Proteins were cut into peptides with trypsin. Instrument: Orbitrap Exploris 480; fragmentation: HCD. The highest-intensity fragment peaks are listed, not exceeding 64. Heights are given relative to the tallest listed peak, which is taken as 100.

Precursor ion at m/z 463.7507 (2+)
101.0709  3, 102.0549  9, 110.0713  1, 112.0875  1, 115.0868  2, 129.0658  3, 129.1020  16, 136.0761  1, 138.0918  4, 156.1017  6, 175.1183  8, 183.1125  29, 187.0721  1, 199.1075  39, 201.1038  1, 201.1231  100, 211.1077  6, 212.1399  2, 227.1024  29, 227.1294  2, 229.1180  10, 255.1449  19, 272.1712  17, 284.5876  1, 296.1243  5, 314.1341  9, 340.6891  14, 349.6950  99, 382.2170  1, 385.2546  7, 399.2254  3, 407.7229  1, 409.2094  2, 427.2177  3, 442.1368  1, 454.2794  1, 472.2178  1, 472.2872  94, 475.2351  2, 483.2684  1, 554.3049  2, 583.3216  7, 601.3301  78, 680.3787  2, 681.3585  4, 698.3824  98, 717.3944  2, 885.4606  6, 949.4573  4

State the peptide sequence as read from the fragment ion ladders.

Given a precursor m/z of 463.7507 and a charge of 2+, the neutral mass equals 925.487 Da.

The y series goes from the C-terminus, and its starting value is water plus a proton (19.018):
y1 175.1183: +156.1005 = R
y2 272.1712: +97.0529 = P
y3 385.2546: +113.0834 = L/I
y4 472.2872: +87.0326 = S
y5 601.3301: +129.0429 = E
y6 698.3824: +97.0523 = P
What remains between the final y ion and the whole peptide (MH+)? 228.11 = a gap (could be D + L/I, or E + V, or M + P, in either order)

The steps fix <gap 228.11>PESLPR, where a mass stands for residues that they leave open. Mass does not tell L from I, so L stands for either.

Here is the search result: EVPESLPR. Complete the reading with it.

Gap 228.11 -> EV (228.111)
Its calculated mass is 925.487 Da, and the precursor gives 925.487.

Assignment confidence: 99%
Annotation: 201.12 a2; 349.70 y6(2+); 698.38 y6; 472.29 y4; 601.33 y5; 199.11 PE-CO internal; 227.10 PE internal; 255.14 y2-NH3; 272.17 y2; 340.69 y6-H2O(2+); 229.12 b2; 102.05 a1; 314.13 PES internal; 175.12 y1; 583.32 y5-H2O; 385.25 y3; 211.11 b2-H2O; 296.12 PES-H2O internal; 681.36 y6-NH3; 399.23 y7(2+); 427.22 PESL internal; 454.28 y4-H2O; 112.09 immonium R-NH3